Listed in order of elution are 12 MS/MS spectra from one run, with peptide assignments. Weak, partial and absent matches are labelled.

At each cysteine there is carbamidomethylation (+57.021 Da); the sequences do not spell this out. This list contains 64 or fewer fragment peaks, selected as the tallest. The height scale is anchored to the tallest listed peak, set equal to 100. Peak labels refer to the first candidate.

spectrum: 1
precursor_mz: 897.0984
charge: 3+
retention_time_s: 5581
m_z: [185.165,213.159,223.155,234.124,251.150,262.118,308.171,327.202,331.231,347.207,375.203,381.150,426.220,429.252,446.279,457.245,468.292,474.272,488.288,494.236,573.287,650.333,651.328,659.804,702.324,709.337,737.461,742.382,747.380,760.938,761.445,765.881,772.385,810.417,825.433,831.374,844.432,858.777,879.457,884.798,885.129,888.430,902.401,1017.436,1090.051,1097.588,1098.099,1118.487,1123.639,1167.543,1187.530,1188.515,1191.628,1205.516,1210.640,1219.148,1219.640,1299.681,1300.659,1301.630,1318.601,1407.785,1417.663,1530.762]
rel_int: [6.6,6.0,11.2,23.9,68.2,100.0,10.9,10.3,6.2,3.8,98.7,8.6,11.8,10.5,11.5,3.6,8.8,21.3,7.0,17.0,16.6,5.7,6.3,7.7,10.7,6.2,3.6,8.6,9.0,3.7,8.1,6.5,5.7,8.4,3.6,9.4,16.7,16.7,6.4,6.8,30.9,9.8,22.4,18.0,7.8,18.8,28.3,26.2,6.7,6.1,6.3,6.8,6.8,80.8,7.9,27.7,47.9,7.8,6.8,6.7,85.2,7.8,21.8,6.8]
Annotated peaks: y5 650.333 | y6 +P 747.380 | y7 +P 844.432 | b7 742.382
Hits:
1) AIGRENTPEEQEFLDNPPPGYKW via the M+2 peak, probability 60%

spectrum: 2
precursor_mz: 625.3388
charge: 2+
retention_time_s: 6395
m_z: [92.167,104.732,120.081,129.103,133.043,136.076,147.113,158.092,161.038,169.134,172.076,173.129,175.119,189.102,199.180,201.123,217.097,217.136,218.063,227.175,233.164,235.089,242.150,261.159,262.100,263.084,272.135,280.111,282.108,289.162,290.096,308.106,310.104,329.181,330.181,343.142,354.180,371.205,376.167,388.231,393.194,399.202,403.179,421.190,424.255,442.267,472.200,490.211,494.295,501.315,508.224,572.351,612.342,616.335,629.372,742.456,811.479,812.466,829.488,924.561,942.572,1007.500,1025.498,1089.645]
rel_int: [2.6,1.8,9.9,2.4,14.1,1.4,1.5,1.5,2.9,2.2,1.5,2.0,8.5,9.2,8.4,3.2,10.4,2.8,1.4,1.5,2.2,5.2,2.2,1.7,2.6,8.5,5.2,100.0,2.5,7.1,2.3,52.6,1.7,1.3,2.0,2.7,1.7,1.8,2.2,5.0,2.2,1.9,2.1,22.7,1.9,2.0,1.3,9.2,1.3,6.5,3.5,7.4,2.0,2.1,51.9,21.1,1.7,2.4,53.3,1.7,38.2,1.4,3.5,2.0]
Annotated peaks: y1 +R 175.119 | y2 +N 289.162 | y3 +V 388.231 | y4 +L 501.315 | y5 +A 572.351 | y6 +G 629.372 | y7 +L 742.456 | y8 +S 829.488 | y9 +L 942.572 | y10 +F 1089.645 | b2 +CF 308.106 | b3 +L 421.190 | b4 +S 508.224 | y1-NH3 158.092 | y2-NH3 272.135 | y3-NH3 371.205 | y6-NH3 612.342 | y8-H2O 811.479 | y8-NH3 812.466 | y9-H2O 924.561 | b2-H2O 290.096 | b3-H2O 403.179 | b4-H2O 490.211 | a1 133.043 | a2 280.111 | a3 393.194 | precursor-H2O^2 616.335 | internal-LS-CO 173.129 | internal-LS 201.123 | internal-FL-CO 233.164 | internal-LGA 242.150 | internal-FL 261.159 | internal-SLGA 329.181 | Imm-F 120.081
Hits:
1) CFLSLGALVNR, probability 99%
Precursor mass error: -1.5 ppm
Source protein: Vitellogenin (NEMVEDRAFT_v1g205229, A7S177)

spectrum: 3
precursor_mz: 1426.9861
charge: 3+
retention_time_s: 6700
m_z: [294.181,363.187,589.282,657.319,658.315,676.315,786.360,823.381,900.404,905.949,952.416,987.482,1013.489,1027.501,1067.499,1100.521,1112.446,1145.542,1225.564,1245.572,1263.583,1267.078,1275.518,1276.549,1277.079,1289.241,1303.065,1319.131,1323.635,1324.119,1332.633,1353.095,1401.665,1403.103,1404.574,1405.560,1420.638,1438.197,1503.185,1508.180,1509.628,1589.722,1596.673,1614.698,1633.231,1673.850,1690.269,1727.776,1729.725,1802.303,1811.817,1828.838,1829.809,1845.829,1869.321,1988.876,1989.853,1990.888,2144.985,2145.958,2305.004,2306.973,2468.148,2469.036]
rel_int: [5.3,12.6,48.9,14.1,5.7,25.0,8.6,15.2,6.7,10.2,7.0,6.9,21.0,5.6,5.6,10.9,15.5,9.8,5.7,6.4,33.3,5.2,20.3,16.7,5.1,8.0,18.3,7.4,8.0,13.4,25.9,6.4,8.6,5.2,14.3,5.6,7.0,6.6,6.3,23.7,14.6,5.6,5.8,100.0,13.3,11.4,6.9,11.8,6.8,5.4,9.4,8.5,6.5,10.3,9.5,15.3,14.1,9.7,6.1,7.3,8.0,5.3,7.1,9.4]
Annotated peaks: y3 +SEK 363.187 | y5 +PE 589.282 | y6 +S 676.315 | y7 +F 823.381 | y8 +E 952.416 | y9 +C 1112.446 | y10 +Y 1275.518 | y11 +E 1404.574 | y13 +PL 1614.698 | y14 +L 1727.776 | y15 +T 1828.838 | y16 +C 1988.876 | y19 +CGV 2305.004 | y21^2 +HY 1303.065 | y23^2 +TV 1403.103 | y25^2 +PL 1508.180 | y26^2 +Y 1589.722 | y27^2 +S 1633.231 | b7 657.319 | b8 +E 786.360 | b9 +N 900.404 | b10 +I 1013.489 | b11 +S 1100.521 | b12 +Y 1263.583 | b16 1673.850 | b17^2 +H 905.949 | b18^2 +Y 987.482 | b19^2 +C 1067.499 | b21^2 +GV 1145.542 | b22^2 +C 1225.564 | b24^2 +TL 1332.633 | y13-H2O 1596.673 | y15-NH3 1811.817 | y30-H2O^2 1802.303 | b12-H2O 1245.572 | b23-H2O^2 1267.078 | b24-NH3^2 1324.119 | precursor-H2O^3 1420.638
Hits:
1) GIAGDKDENISYPLTVHYCGVCTLPLEYCEFSPESEK via the M+1 peak, probability 99%
Source protein: Density-regulated protein (NEMVEDRAFT_v1g185620, A7S4N9)

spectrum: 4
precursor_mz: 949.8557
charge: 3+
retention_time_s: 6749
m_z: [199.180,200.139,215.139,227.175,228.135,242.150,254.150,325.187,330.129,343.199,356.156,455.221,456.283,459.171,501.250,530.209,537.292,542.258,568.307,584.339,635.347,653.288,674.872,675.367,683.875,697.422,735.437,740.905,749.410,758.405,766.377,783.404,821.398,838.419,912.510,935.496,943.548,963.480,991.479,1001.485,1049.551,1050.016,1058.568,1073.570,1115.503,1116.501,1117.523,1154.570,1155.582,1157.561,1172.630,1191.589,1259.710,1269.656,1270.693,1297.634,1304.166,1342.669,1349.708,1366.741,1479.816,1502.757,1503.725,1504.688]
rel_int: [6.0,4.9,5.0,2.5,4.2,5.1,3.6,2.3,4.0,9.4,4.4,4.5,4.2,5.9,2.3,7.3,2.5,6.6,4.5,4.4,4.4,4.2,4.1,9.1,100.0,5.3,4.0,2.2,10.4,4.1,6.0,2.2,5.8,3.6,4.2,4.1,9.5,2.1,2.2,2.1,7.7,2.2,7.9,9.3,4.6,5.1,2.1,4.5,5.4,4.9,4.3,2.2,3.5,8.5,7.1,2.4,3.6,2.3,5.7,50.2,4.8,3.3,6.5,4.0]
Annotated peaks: y11 1172.630 | y12^2 +P 635.347 | y13^2 +P 683.875 | b2 +TL 215.139 | b3 +Q 343.199 | b4 +L 456.283 | b5 +Q 584.339 | b6 +L 697.422 | b8 +QS 912.510 | b13 1366.741 | b14 +L 1479.816 | y13-H2O^2 674.872 | y13-NH3^2 675.367 | b3-H2O 325.187 | b13-NH3 1349.708 | internal-LI-CO 199.180 | internal-LI 227.175 | internal-LQ 242.150 | internal-PSGN 356.156 | internal-PSGNV 455.221 | internal-PSGNVL 568.307
Hits:
1) TLQLQLQSPSGNVLPPNNGGTVTQLIR via the M+2 peak, probability 65%
2) TLQLQLQSPSGN[Deamidated]VLPPNNGGTVTQLIR via the M+1 peak, probability 25%
Either deamidation, or the instrument picked a heavier isotope.
Source protein: GAE domain-containing protein (NEMVEDRAFT_v1g102466, A7S2T6)

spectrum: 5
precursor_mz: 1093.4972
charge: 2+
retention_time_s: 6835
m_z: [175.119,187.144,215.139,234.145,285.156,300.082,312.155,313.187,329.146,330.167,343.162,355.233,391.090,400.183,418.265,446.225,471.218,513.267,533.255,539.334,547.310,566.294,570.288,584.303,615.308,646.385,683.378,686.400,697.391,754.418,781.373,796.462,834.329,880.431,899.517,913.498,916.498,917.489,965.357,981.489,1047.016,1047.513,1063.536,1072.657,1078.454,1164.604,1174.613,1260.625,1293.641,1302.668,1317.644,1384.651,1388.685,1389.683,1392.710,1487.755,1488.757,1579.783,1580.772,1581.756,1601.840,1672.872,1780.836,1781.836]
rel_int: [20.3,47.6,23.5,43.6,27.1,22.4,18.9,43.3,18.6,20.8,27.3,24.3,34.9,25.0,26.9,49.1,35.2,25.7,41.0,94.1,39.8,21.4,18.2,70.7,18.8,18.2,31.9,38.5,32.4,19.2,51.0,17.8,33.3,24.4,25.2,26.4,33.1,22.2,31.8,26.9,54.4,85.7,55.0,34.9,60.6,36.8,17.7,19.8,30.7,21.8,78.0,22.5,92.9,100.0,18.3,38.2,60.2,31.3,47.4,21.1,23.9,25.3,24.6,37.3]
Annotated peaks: y2 +SK 234.145 | y4 +PD 446.225 | y5 +S 533.255 | y7 +TF 781.373 | y9 +TV 981.489 | b2 +TI 215.139 | b3 +D 330.167 | b3-H2O 312.155 | a2 187.144
Hits:
1) TIDCDPVDTWTVTFSPDSK via the M+2 peak, probability 99%
Source protein: WD repeat-containing protein 61 (NEMVEDRAFT_v1g180603, A7RPT3)

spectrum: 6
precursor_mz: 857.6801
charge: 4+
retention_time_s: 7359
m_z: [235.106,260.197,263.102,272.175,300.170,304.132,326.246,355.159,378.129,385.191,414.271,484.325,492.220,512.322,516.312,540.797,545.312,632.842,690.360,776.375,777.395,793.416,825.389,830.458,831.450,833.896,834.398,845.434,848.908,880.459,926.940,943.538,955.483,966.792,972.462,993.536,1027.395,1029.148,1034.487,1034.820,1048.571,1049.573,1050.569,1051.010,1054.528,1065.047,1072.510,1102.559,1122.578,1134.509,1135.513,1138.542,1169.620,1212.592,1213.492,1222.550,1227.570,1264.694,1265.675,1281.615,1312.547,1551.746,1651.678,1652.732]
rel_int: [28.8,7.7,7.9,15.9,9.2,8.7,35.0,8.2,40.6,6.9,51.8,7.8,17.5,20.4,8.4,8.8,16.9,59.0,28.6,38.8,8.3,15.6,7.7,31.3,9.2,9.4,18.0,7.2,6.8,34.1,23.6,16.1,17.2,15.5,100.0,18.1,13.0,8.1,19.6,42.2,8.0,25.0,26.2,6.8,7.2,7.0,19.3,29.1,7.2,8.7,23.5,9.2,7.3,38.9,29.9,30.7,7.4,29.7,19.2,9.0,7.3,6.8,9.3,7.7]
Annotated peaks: y4 516.312 | y6 +QW 830.458 | y7 +I 943.538 | y8^2 +H 540.797 | y10 +PS 1264.694 | y10^2 632.842 | y11^2 +D 690.360 | y13 +GD 1551.746 | y13^2 776.375 | y14^2 +D 833.896 | y16^2 +SV 926.940 | y22^2 1212.592 | y26^3 972.462 | y27^3 +W 1034.487 | b3 +VLL 326.246 | b4 +W 512.322 | y14-NH3^2 825.389 | a4 484.325 | internal-PQE 355.159 | internal-PQEH 492.220 | y14^2 M+1 834.398 | y27^3 M+1 1034.820
Hits:
1) VLLWPQEHPFGNGVSVDGDDPSHIQWILDR via the M+1 peak, probability 85%
2) VLLWPQEHPFGN[Deamidated]GVSVDGDDPSHIQWILDR, probability 5%
Either deamidation, or the instrument picked a heavier isotope.
Source protein: NEDD8-activating enzyme E1 catalytic subunit (NEMVEDRAFT_v1g103714, A7S3Z1)

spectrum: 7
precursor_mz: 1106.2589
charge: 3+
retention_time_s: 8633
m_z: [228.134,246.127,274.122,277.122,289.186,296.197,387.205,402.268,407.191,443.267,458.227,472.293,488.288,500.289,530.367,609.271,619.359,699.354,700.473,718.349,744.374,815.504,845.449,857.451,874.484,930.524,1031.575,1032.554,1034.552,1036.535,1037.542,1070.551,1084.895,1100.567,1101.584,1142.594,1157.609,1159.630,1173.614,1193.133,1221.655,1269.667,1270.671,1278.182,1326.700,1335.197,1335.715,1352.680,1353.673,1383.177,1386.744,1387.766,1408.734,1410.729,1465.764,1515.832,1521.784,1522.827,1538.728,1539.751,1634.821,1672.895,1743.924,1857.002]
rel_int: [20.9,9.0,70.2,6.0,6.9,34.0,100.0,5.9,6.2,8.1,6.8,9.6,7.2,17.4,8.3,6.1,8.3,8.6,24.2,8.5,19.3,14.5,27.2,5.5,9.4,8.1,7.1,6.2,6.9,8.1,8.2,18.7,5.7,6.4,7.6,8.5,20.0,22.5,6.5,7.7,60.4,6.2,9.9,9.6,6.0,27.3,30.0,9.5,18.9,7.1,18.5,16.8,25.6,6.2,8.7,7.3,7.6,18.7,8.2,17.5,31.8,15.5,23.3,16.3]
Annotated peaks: y3 +AAK 289.186 | y4 +L 402.268 | y5 +K 530.367 | y7 +GL 700.473 | y8 +D 815.504 | y9 +D 930.524 | y10 +T 1031.575 | y11 +Q 1159.630 | y13 +NL 1386.744 | y16 +SAQ 1672.895 | y17 +A 1743.924 | y18 +I 1857.002 | y20^2 +SQ 1036.535 | y22^2 +LE 1157.609 | y23^2 +A 1193.133 | y24^2 +G 1221.655 | y25^2 +I 1278.182 | y26^2 +N 1335.197 | y27^2 +F 1408.734 | b2 +LC 274.122 | b3 +L 387.205 | b4 +L 500.289 | b7 +FNI 874.484 | y11-NH3 1142.594 | y25-NH3^2 1269.667 | y26-NH3^2 1326.700 | b6-NH3 744.374 | b7-NH3 857.451 | a2 246.127 | a4 472.293 | internal-NI 228.134 | internal-LESQ 458.227 | internal-LLFN 488.288
Hits:
1) LCLLFNIGALESQIASAQNLQTDDGLKLAAK via the M+1 peak, probability 99%
Source protein: BRO1 domain-containing protein (NEMVEDRAFT_v1g181204, A7RRP2)

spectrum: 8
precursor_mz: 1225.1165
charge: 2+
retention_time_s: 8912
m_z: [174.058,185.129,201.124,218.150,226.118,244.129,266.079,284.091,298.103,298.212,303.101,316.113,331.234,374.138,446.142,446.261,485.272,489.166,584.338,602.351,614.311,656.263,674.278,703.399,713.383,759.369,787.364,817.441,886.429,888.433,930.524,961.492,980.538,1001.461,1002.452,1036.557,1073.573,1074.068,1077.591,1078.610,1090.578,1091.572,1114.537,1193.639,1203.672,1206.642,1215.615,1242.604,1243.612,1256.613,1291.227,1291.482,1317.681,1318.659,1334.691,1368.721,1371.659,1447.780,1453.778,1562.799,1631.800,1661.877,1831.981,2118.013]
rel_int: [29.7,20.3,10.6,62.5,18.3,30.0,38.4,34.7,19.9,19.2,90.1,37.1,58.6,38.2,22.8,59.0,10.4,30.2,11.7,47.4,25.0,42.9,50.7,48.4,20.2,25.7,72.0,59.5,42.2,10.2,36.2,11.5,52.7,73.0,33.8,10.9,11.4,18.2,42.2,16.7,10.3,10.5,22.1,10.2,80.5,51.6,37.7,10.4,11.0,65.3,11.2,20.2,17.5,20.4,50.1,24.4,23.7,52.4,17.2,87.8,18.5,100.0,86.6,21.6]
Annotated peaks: y2 +AK 218.150 | y3 +I 331.234 | y4 +D 446.261 | y6 +GV 602.351 | y7 +T 703.399 | y8 +N 817.441 | y9 +L 930.524 | y10 +F 1077.591 | y11 +E 1206.642 | y12 +Q 1334.691 | y13 +L 1447.780 | y14 +D 1562.799 | y15 +V 1661.877 | y17 +GI 1831.981 | b9 1002.452 | y2-NH3 201.124 | y6-H2O 584.338 | internal-IA 185.129 | internal-EAD-H2O 298.103 | internal-EAD 316.113
Hits:
1) MEADK[Carbamyl]GIVDLQEFLNTGVDIAK, probability 70%
2) [Carbamyl]-MEADKGIVDLQEFLNTGVDIAK, probability 10%
The doubt is over which residue is modified.
Source protein: Inositol-1-monophosphatase (NEMVEDRAFT_v1g166138, A7S400)

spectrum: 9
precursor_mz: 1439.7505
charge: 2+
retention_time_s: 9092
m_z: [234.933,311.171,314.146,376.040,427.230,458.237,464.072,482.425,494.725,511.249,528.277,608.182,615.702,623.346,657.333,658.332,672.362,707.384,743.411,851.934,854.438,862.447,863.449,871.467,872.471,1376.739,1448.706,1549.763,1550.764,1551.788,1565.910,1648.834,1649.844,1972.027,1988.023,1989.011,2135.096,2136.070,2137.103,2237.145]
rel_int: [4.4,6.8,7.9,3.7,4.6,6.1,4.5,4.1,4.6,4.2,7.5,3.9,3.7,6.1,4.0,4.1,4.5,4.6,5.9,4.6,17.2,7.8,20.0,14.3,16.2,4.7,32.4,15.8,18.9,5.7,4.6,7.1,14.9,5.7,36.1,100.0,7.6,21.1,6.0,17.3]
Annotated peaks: y7 862.447 | y12 1448.706 | y13 +T 1549.763 | y14 +V 1648.834 | y17 +PEI 1988.023 | y18 +F 2135.096 | b5 528.277 | y15-H2O^2 872.471 | b5-NH3 511.249 | b6-H2O 623.346 | b8-H2O 871.467 | internal-AQN 314.146 | internal-IAQN 427.230 | y7 M+1 863.449 | y13 M+1 1550.764 | y14 M+1 1649.844 | y17 M+1 1989.011
Hits:
1) TIAQNLTFPEIVTPFNIDSMQELVR via the M+2 peak, probability 90%
Source protein: DNA-directed RNA polymerase subunit (NEMVEDRAFT_v1g229643, A7S8F9)

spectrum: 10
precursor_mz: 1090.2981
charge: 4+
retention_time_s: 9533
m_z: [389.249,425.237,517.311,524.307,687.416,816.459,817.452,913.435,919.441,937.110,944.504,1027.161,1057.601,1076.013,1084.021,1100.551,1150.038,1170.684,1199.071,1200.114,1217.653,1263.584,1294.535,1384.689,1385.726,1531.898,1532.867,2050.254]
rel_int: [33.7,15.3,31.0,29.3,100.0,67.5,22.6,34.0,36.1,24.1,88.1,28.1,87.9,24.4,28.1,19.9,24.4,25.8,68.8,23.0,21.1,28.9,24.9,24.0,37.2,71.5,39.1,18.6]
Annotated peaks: y3 +TLR 389.249 | y4 +Q 517.311 | y6 +GL 687.416 | y7 +E 816.459 | y8 +Q 944.504 | y9 +I 1057.601 | y10 +L 1170.684 | b20^2 1084.021 | b22^2 +MV 1199.071 | b23^2 +E 1263.584
Hits:
1) EDVTLSKPIDTGLTDHEVESMVEQTAMEVLIQEGLQTLR via the M+3 peak, probability 90%
Source protein: MICOS complex subunit MIC60 (NEMVEDRAFT_v1g50774, A7SYX7)

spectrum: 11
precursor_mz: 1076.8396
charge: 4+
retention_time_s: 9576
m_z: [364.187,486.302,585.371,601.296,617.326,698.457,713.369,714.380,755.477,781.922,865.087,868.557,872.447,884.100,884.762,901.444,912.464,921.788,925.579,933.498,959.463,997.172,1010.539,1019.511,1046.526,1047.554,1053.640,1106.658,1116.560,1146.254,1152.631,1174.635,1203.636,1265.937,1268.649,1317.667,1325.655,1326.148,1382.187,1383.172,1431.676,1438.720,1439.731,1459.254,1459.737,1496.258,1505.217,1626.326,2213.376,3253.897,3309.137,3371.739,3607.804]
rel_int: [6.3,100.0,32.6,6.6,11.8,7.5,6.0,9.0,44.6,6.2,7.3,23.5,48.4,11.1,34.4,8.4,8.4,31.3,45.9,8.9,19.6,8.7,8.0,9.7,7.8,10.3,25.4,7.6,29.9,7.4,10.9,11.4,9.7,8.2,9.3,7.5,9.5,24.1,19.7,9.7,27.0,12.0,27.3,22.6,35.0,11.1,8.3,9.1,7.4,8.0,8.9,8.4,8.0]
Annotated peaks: y4 486.302 | y5 +V 585.371 | y6 +L 698.457 | y7 +G 755.477 | y8 +L 868.557 | y9 +G 925.579 | y10 +Q 1053.640 | b14^2 781.922 | b23^3 865.087 | b24^2 +G 1325.655 | b24^3 884.100 | b25^2 +L 1382.187 | b25^3 921.788 | b26^2 +L 1438.720 | b27^3 +L 997.172 | internal-YSI 364.187 | b24^2 M+1 1326.148
Hits:
1) KYSILKPDCGTSVLEEKPDTMAEGLLLFIQGLGLVPTLR via the M+2 peak, probability 90%
Source protein: Protein NDRG3 (NEMVEDRAFT_v1g247562, A7SUY2)

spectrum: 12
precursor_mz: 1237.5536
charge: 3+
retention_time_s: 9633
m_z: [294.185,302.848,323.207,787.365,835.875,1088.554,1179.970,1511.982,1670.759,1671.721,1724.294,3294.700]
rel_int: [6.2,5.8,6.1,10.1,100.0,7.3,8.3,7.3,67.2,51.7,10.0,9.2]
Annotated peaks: y6 787.365 | y14 1670.759 | y14^2 835.875
Hits:
1) GVQ[Deamidated]MFDPDGSIMVFWQSLPPCEATEVYSQFSR via the M+1 peak, probability 20%
2) GVQMFDPDGSIMVFWQSLPPCEATEVYSQFSR via the M+2 peak, probability 20%
3) GVQMFDPDGSIMVFWQ[Deamidated]SLPPCEATEVYSQFSR via the M+1 peak, probability 20%
Either deamidation, or the instrument picked a heavier isotope.

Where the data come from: Sample source (organism): Nematostella vectensis. The digesting enzyme was trypsin. The measurements used Q Exactive as the mass spectrometer and HCD for fragmentation.